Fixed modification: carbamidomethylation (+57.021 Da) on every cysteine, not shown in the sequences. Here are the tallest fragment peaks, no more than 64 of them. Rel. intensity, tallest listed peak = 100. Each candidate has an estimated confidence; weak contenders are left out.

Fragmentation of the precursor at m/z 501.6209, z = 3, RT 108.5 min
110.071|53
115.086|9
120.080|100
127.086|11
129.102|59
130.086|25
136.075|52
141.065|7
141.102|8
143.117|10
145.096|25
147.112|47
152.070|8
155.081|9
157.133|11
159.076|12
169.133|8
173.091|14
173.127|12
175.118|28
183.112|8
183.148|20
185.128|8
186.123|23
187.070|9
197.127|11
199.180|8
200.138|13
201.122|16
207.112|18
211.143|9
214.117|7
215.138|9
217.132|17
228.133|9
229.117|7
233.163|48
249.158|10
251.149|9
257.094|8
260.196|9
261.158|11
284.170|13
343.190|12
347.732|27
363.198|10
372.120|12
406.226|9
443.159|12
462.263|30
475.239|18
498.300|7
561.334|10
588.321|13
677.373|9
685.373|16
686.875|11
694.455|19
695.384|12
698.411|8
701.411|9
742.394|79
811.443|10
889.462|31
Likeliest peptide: LYRPFQSLIHTK [confident, 98%]
Mods: none; Precursor error: +0.2 ppm; Backbone bonds with an ion: 6 of 11; Organism: Sparus aurata; Residues whose order the peaks leave open: Y2-R3, P4-F5, S7-L8, I9-T11
Peak identities: immonium H (110.071) | immonium F (120.080) | y1-H2O (129.102) | y1-NH3 (130.086) | immonium Y (136.075) | y1 (147.112) | b3++ (217.132) | a2 (249.158) | y4 (498.300) | b5 (677.373) | y11-NH3++ (686.875) | y11++ (695.384) | y6 (698.411)
Further peaks fit a co-eluting peptide: IFGPIWNR/2 at m/z 501.78, with y1 (175.118) | b2 (261.158) | y3 (475.239) | y4 (588.321) | y5 (685.373) | y6 (742.394) | y7 (889.462)

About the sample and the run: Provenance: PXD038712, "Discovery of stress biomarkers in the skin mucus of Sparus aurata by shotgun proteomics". The sample originates from Sparus aurata. Sample details: material: skin mucus; treatment: hypoxia. Digestion of the proteins employed trypsin. Instrument | Q Exactive.